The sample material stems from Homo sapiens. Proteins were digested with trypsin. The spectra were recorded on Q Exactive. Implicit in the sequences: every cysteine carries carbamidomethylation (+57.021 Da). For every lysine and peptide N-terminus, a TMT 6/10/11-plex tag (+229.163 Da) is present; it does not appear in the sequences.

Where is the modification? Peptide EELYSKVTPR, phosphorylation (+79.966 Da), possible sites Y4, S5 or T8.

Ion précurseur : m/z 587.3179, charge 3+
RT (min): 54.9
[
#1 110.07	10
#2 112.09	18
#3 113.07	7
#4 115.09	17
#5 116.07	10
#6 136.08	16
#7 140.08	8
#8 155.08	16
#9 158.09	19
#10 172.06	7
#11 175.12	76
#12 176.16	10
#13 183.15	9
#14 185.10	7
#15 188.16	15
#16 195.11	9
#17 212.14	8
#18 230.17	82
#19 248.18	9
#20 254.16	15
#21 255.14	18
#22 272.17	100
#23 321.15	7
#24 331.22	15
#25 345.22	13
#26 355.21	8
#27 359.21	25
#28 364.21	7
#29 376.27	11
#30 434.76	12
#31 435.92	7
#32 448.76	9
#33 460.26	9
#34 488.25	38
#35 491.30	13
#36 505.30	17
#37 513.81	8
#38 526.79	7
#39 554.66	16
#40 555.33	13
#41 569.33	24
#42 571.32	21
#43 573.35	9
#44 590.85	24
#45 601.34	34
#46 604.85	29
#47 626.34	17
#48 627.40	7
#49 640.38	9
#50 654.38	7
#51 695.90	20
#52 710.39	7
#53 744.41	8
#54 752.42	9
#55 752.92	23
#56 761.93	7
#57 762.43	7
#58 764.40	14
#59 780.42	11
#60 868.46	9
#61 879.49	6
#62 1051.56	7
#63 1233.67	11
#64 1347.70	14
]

The site is T8, that is, EELYSKVT(ph)PR. The ion evidence from b6(2+) at 604.85 and b7(2+) at 654.38 matches a modified T8 and not a modification on S5. On the basis of b6(2+) at 604.85, b7(2+) at 654.38 and b4 at 764.40, the site that fits is T8, not Y4.

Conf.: 99%
Fragment assignments:
112.09  imm. R-17
136.08  imm. Y
158.09  y1-17
175.12  y1
230.17  intact tag
254.16  y2-18
255.14  y2-17
272.17  y2
331.22  a1
355.21  y3-98
359.21  b1
460.26  a2
488.25  b2
554.66  p-98(3+)
573.35  a3
601.34  b3
604.85  b6(2+)
654.38  b7(2+)
695.90  b8-98(2+)
764.40  b4